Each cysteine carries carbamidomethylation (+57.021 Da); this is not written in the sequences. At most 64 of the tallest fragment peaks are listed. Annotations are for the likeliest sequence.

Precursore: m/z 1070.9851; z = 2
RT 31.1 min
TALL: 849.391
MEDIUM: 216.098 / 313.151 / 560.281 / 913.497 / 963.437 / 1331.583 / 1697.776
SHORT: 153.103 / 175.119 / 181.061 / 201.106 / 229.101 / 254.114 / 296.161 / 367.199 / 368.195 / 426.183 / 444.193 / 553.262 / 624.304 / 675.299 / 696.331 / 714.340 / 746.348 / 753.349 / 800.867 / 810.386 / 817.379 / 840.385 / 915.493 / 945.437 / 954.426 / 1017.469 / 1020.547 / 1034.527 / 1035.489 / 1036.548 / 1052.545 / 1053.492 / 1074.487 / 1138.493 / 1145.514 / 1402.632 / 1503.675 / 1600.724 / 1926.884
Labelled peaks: 175.119 is y1, 201.106 is int PM-28, 216.098 is b2, 229.101 is int PM, 296.161 is int PPT, 313.151 is b3, 367.199 is int PPTA, 426.183 is b4-18, 444.193 is b4, 553.262 is int PPTAGE, 560.281 is y4, 675.299 is y5, 746.348 is y6, 800.867 is y15^2+, 810.386 is b8, 817.379 is y7, 840.385 is y16-18^2+, 849.391 is y16^2+, 945.437 is y8, 954.426 is y18-18^2+, 963.437 is y18^2+, 1074.487 is y9, 1145.514 is y10, 1331.583 is y12, 1402.632 is y13, 1503.675 is y14, 1600.724 is y15, 1697.776 is y16
ID: SQPMPPTAGEAEQAADQQER, very strong
Mods: none
Calculated monoisotopic mass: 2139.9491 Da
Mass error: +3.1 ppm
Backbone bonds with an ion: 15 of 19
Source protein: Hsp70-binding protein 1 (HSPBP1, Q9NZL4)
Species: Homo sapiens
Stretches of unproven order: S1-Q2, G9-E10, Q17-E19

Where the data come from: Taxon: Homo sapiens. MS/MS fragmentation: HCD.